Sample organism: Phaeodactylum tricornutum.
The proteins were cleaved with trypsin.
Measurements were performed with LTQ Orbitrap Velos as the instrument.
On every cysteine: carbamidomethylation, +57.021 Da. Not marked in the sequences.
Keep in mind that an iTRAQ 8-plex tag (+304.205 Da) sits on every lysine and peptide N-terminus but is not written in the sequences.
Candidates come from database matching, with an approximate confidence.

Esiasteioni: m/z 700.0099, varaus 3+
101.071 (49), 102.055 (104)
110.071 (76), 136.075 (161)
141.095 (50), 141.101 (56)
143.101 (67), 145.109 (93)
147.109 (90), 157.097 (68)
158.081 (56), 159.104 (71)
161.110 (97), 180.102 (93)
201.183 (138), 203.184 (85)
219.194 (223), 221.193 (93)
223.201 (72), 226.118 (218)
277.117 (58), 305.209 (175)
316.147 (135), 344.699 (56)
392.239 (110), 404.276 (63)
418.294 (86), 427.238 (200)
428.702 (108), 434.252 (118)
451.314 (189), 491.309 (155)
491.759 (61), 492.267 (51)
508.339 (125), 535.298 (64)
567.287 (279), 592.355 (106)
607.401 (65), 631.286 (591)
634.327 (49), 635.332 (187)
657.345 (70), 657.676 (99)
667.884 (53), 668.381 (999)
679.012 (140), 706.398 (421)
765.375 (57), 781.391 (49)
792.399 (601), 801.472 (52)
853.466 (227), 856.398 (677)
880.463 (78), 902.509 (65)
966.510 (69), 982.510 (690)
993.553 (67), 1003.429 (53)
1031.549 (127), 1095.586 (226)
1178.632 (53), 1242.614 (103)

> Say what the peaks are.
ion	m/z
y(5)	631.286
y(5)^2+	316.147
y(7) +PQ	856.398
y(7)^2+	428.702
y(8) +M[+15.9949]	1003.429
b(1) +S	392.239
b(2) +V	491.309
b(3) +T	592.355
b(4) +N	706.398
b(5) +F	853.466
b(6) +E	982.510
b(7) +L	1095.586
b(8) +M[+15.9949]	1242.614
y(5)-CH4SO	567.287
y(7)-CH4SO	792.399
b(8)-CH4SO	1178.632
imm Q	101.071
imm E	102.055
intact tag	305.209

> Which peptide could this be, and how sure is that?
SVTNFELM[+15.9949]PQPPM[+15.9949]DR 0.99

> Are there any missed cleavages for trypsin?
None.

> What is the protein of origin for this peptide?
FAD/NAD(P)-binding domain-containing protein (PTTT1_LOCUS10684, A0A8J9TGN5), residues 58 to 72.